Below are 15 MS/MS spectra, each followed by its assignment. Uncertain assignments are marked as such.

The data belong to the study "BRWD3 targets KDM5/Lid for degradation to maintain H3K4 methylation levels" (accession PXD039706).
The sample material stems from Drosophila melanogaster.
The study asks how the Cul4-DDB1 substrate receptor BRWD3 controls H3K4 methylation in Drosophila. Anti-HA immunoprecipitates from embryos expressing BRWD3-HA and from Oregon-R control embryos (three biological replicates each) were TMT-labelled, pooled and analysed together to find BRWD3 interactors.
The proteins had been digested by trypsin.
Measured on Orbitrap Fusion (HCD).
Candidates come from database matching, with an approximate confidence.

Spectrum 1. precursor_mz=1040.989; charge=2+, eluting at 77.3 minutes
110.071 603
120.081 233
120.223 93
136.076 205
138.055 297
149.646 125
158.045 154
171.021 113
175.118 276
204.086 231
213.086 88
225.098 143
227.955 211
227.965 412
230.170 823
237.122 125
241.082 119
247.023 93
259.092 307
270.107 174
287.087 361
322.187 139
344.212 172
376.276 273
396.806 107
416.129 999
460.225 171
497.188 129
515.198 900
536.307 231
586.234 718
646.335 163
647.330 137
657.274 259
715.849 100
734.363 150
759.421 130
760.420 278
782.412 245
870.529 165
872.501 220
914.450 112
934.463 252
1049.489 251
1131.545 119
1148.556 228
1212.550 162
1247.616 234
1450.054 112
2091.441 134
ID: unknown

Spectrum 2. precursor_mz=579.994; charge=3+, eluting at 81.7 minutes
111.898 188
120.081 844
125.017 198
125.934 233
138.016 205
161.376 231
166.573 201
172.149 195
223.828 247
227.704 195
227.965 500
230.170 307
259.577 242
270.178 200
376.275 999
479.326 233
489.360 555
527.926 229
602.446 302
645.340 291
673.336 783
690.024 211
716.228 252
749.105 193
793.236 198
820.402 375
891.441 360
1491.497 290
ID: [TMT6plex]-EANEFAMNLLK[TMT6plex]
ID confidence: fairly high, 95%
Calculated monoisotopic mass: 1736.9537 Da | Order not shown by the fragments: E1-E4, M7-N8
Ion assignments: 120.081 (immonium F) | 230.170 (intact tag) | 376.275 (y1) | 489.360 (y2) | 602.446 (y3) | 645.340 (a4) | 673.336 (b4) | 820.402 (b5) | 891.441 (b6)

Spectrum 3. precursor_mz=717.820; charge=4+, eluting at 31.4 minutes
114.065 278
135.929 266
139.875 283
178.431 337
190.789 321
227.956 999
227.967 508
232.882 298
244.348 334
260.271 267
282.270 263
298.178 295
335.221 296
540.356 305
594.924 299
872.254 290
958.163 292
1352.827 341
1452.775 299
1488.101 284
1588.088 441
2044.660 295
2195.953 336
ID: unassigned

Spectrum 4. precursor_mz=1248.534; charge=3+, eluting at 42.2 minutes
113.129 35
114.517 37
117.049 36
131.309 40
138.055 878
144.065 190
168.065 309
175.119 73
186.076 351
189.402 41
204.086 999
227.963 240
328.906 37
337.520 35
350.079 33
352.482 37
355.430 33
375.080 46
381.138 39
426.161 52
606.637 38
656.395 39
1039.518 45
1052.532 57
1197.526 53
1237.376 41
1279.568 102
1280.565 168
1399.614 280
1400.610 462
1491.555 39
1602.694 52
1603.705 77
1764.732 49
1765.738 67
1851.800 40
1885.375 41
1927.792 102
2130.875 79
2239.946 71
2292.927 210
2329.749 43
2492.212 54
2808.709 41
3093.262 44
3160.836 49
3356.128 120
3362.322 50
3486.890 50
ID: none found

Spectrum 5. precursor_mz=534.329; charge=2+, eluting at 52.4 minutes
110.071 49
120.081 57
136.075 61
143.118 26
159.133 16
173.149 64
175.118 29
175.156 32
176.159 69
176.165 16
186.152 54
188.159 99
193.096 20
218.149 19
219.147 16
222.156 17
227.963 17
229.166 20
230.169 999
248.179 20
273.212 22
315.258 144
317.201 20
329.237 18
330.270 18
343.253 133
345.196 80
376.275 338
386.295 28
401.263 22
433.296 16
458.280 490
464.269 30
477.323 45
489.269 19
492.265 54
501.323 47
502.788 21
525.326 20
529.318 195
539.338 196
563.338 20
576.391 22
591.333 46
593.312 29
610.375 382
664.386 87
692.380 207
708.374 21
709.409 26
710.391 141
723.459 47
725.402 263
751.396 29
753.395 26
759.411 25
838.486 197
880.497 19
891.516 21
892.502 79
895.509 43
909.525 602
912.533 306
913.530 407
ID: no peptide assigned

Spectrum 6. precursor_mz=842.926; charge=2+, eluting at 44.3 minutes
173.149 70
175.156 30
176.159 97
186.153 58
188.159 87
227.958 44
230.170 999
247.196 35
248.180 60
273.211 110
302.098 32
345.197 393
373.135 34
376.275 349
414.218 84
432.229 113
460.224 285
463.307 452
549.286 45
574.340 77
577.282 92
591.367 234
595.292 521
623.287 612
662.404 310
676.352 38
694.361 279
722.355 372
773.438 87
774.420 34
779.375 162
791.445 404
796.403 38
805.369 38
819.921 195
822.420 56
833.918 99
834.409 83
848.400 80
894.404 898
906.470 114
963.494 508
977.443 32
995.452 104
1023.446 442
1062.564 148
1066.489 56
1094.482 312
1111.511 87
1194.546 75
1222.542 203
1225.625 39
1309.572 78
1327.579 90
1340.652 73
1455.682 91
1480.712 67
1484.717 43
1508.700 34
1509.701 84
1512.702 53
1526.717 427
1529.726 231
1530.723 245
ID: unknown

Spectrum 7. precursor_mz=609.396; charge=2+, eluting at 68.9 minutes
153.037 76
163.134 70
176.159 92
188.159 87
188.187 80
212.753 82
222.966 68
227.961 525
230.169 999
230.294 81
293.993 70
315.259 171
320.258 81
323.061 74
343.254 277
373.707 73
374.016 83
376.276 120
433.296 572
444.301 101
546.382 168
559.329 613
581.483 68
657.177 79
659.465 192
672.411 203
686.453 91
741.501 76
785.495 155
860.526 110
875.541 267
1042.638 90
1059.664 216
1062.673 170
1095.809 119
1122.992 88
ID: [TMT6plex]-ITDIIGK[TMT6plex]
ID confidence: fairly high, 90%
Calculated monoisotopic mass: 1216.7797 Da | Order not shown by the fragments: none
Ion assignments: 230.169 (intact tag) | 315.259 (a1) | 343.254 (b1) | 376.276 (y1) | 433.296 (y2) | 444.301 (b2) | 546.382 (y3) | 559.329 (b3) | 659.465 (y4) | 672.411 (b4) | 785.495 (b5) | 875.541 (y6)

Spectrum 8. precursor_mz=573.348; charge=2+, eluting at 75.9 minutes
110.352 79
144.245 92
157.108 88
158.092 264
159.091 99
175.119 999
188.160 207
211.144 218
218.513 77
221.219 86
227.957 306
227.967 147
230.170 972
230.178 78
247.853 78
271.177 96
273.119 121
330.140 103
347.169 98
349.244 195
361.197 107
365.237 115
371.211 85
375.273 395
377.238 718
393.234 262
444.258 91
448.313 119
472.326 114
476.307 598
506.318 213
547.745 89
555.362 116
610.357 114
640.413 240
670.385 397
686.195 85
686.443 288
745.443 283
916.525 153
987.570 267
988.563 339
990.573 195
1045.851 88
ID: [TMT6plex]-FVPLLGDR
ID confidence: medium, 65%
Ion assignments: 157.108 (y1-18) | 158.092 (y1-17) | 175.119 (y1) | 230.170 (intact tag) | 273.119 (y2-17) | 330.140 (y3-17) | 347.169 (y3) | 349.244 (a1) | 377.238 (b1) | 448.313 (a2) | 476.307 (b2) | 670.385 (y6) | 686.443 (b4)

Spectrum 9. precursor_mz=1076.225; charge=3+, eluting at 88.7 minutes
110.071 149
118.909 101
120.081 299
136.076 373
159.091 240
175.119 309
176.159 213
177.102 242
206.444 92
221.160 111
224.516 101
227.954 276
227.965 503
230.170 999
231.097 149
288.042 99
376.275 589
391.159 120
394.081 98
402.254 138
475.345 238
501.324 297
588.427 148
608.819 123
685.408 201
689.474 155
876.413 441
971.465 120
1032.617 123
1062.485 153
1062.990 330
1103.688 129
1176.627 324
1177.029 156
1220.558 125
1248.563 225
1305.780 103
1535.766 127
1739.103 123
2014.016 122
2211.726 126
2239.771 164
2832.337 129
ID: [TMT6plex]-TATEEDIREEFSQWGDVESVTIVK[TMT6plex]
ID confidence: fairly high, 90%
Calculated monoisotopic mass: 3225.6447 Da | Order not shown by the fragments: T1-A2, T3-D6, I7-D16, V17-V20
Ion assignments: 120.081 (immonium F) | 159.091 (immonium W) | 230.170 (intact tag) | 376.275 (y1) | 402.254 (b2) | 475.345 (y2) | 588.427 (y3) | 689.474 (y4) | 876.413 (b6) | 1062.485 (b16(2+)) | 1062.990 (b16(2+) M+1) | 1103.688 (y8)

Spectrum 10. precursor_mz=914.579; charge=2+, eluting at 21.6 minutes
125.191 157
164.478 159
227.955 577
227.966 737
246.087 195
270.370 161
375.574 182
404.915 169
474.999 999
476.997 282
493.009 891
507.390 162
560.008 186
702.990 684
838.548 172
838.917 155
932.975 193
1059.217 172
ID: unassigned

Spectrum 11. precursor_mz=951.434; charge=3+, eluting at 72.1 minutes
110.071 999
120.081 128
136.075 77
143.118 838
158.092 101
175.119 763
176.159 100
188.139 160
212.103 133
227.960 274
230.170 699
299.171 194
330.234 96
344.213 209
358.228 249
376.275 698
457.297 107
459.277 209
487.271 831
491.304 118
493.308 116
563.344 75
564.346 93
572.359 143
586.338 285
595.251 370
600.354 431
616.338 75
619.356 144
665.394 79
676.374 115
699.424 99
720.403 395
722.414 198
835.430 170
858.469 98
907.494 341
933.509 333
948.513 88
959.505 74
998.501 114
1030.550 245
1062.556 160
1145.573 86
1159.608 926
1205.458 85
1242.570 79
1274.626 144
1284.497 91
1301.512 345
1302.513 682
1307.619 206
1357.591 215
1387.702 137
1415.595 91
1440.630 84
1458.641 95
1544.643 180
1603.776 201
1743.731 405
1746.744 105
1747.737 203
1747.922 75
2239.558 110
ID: not identified

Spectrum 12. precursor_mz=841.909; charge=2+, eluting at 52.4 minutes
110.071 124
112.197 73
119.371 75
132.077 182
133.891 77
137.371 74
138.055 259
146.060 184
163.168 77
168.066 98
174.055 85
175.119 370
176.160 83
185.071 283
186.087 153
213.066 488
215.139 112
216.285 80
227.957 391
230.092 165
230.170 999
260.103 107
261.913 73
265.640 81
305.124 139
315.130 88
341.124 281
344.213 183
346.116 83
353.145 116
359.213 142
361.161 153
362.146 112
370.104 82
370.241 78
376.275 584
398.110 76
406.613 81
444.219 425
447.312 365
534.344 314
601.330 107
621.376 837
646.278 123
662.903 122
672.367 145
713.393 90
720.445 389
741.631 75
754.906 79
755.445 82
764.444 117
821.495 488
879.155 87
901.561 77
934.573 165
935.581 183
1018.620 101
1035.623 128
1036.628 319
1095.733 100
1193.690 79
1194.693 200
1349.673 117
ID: [TMT6plex]-NWAAHLDSDGPDR
ID confidence: low, 60%
Ion assignments: 110.071 (immonium H) | 175.119 (y1) | 230.170 (intact tag) | 315.130 (y6-17(2+)) | 344.213 (b1) | 444.219 (y4) | 601.330 (b3) | 646.278 (y6) | 672.367 (b4)

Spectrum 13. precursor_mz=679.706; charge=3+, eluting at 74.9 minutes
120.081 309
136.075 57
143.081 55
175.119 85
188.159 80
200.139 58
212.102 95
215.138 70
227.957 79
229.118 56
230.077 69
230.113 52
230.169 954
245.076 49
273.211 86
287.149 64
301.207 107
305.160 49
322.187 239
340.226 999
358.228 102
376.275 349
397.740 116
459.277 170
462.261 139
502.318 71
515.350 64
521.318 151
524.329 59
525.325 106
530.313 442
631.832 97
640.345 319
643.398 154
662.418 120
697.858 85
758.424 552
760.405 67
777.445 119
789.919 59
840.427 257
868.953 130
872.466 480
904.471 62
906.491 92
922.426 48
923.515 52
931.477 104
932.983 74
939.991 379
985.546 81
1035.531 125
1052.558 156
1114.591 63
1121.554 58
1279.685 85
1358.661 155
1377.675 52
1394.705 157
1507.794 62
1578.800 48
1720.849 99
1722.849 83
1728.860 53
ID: unassigned

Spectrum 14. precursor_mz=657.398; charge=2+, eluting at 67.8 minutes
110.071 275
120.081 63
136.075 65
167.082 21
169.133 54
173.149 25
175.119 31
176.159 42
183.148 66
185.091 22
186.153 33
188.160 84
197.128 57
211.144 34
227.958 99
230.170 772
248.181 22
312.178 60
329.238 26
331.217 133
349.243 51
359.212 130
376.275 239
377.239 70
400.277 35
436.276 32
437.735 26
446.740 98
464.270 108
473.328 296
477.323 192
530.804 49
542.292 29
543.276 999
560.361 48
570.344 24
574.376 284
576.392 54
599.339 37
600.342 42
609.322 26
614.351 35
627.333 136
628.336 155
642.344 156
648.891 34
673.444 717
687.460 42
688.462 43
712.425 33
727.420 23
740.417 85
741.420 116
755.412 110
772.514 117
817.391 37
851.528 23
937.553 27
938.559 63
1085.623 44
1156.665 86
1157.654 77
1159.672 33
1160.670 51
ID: [TMT6plex]-FSYLPTK[TMT6plex]
ID confidence: fairly high, 90%
Calculated monoisotopic mass: 1312.7797 Da | Order not shown by the fragments: none
Ion assignments: 120.081 (immonium F) | 136.075 (immonium Y) | 230.170 (intact tag) | 349.243 (a1) | 376.275 (y1) | 377.239 (b1) | 436.276 (a2) | 464.270 (b2) | 477.323 (y2) | 574.376 (y3) | 599.339 (a3) | 609.322 (b3-18) | 627.333 (b3) | 687.460 (y4) | 712.425 (a4) | 740.417 (b4) | 937.553 (y6)

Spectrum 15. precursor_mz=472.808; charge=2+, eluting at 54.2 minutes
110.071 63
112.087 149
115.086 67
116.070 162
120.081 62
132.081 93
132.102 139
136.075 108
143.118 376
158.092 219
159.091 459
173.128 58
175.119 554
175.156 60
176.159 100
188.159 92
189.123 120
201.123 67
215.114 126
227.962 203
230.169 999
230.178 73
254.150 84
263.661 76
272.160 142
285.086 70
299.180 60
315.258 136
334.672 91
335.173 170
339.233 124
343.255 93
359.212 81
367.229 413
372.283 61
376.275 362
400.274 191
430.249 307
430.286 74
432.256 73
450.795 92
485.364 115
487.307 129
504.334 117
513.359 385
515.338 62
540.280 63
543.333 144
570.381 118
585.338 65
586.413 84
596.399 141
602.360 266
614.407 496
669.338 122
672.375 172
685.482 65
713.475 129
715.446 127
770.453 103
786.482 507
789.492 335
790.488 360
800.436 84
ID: [TMT6plex]-LGLTVGR
ID confidence: medium, 80%
Ion assignments: 112.087 (immonium R-17) | 158.092 (y1-17) | 175.119 (y1) | 215.114 (y2-17) | 230.169 (intact tag) | 254.150 (int GLT-18) | 272.160 (int GLT) | 315.258 (a1) | 343.255 (b1) | 372.283 (a2) | 400.274 (b2) | 432.256 (y4) | 485.364 (a3) | 513.359 (b3) | 585.338 (y6-17) | 586.413 (a4) | 596.399 (b4-18) | 602.360 (y6) | 614.407 (b4) | 685.482 (a5) | 713.475 (b5)